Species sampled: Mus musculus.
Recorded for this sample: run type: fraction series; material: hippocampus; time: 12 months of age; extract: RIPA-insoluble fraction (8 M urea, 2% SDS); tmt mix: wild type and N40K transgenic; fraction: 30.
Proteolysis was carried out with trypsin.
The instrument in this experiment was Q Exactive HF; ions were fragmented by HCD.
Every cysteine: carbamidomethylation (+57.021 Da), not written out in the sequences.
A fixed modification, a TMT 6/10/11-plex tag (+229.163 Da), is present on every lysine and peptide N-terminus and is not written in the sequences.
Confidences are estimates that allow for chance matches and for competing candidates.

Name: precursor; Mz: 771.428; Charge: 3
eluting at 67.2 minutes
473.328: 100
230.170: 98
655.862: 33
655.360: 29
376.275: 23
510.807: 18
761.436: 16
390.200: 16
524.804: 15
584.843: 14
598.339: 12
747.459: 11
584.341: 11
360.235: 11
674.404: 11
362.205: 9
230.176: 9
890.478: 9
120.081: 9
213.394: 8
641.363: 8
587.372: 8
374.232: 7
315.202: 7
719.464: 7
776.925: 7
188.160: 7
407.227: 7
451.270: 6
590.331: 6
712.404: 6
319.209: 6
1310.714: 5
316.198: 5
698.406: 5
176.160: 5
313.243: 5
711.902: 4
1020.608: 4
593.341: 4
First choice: CKPGFFNLESSNPK (0.99)
Formula: C96[13C]12H169N22[15N]3O28S | Bond coverage: 12 of 13 | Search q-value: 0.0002 | Measured neutral mass: 2311.262 Da
Matched peaks:
  120.08 imm. F
  230.17 tag ion
  362.21 a1
  374.23 b2^2+
  376.28 y1
  390.20 b1
  451.27 b4^2+
  473.33 y2
  524.80 b5^2+
  587.37 y3
  598.34 b6^2+
  655.36 b7^2+
  655.86 b7^2+ isotope
  674.40 y4
  711.90 b8^2+
  712.40 b8^2+ isotope
  719.46 a2
  747.46 b2
  761.44 y5
  890.48 y6